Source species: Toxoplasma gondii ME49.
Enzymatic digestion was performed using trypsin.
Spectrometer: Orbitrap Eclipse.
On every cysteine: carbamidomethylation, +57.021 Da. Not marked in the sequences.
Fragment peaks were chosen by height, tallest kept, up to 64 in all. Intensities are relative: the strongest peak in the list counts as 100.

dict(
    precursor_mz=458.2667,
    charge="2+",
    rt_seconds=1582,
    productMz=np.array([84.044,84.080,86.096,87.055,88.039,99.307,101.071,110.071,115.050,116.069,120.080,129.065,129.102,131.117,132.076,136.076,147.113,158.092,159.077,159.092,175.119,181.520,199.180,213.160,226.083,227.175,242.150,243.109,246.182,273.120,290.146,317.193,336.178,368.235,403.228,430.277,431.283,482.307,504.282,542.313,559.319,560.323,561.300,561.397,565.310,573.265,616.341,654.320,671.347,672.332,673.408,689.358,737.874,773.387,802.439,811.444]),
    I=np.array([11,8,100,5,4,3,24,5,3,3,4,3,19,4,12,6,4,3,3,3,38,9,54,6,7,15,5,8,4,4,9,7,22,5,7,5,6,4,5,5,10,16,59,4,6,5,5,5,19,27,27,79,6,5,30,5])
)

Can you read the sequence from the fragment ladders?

The precursor sits at m/z 458.2667 with charge 2+, so the neutral mass is 914.519 Da.

y series, read from the C-terminus, starting from water plus a proton (19.018):
y1 175.119: +156.101 = R
y2 290.146: +115.027 = D
y3 403.228: +113.082 = L/I
y4 504.282: +101.054 = T
y5 561.300: +57.018 = G
y6 689.358: +128.058 = Q
y7 802.439: +113.081 = L/I
From the last y ion to the intact peptide (MH+): 113.09 = L/I

For the matched peptide, ILQGTIDR, the calculated mass is 914.519 Da. Telling L from I takes more than these masses.

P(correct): 0.99
Identified fragments:
- 175.119: y1
- 290.146: y2
- 403.228: y3
- 504.282: y4
- 561.300: y5
- 689.358: y6
- 802.439: y7
- 227.175: b2
- 158.092: y1-NH3
- 273.120: y2-NH3
- 671.347: y6-H2O
- 672.332: y6-NH3
- 336.178: y6-H2O++
- 199.180: a2
- 159.077: int(GT)
- 242.150: int(LQ)
- 84.044: imm Q-NH3
- 86.096: imm L/I
- 88.039: imm D
- 101.071: imm Q